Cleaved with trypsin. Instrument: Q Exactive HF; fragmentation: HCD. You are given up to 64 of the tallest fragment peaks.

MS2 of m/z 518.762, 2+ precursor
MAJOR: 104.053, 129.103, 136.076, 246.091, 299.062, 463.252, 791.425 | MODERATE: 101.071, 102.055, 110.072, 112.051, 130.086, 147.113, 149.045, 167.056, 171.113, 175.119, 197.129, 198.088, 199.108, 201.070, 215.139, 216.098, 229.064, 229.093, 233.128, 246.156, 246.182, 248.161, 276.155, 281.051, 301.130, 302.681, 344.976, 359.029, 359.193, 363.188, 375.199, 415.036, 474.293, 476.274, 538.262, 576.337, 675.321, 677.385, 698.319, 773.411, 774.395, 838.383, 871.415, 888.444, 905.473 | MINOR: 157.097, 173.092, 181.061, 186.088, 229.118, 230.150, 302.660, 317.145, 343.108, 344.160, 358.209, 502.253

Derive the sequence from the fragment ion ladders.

The neutral mass is 1035.509 Da for the 2+ precursor at m/z 518.762.

The y ions, taken from the C-terminus, build up from water plus a proton (19.018):
y1 147.113: +128.095 = K
y2 248.161: +101.048 = T
y4 463.252: +215.091 = a gap that could be N + T, or Q + S
y5 576.337: +113.085 = L/I
y6 677.385: +101.048 = T
y7 791.425: +114.040 = N
y8 905.473: +114.048 = N
Taking the last y ion from MH+ leaves 131.04 = M

What the steps support is MNNTL<215.091>TK; they leave the rest open. L stands for leucine or isoleucine, which have the same mass.

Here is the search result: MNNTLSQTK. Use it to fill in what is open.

SQ accounts for the 215.091 gap (calc. 215.091).
Whole peptide: calculated 1035.502 Da, measured 1035.509.

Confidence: 0.99
Peak labels: Q immonium at 101.071; M immonium at 104.053; y(1)-H2O at 129.103; y(1)-NH3 at 130.086; y(1) at 147.113; internal-TL-H2O at 197.129; internal-NT-H2O at 198.088; internal-TL at 215.139; internal-NT at 216.098; b(2)-NH3 at 229.064; internal-NN at 229.093; y(2)-H2O at 230.150; b(2) at 246.091; y(2) at 248.161; internal-SQT at 317.145; b(3)-NH3 at 343.108; y(3)-H2O at 358.209; y(3)-NH3 at 359.193; y(4) at 463.252; y(5) at 576.337; y(6) at 677.385; y(7)-H2O at 773.411; y(7)-NH3 at 774.395; y(7) at 791.425; y(8)-NH3 at 888.444; y(8) at 905.473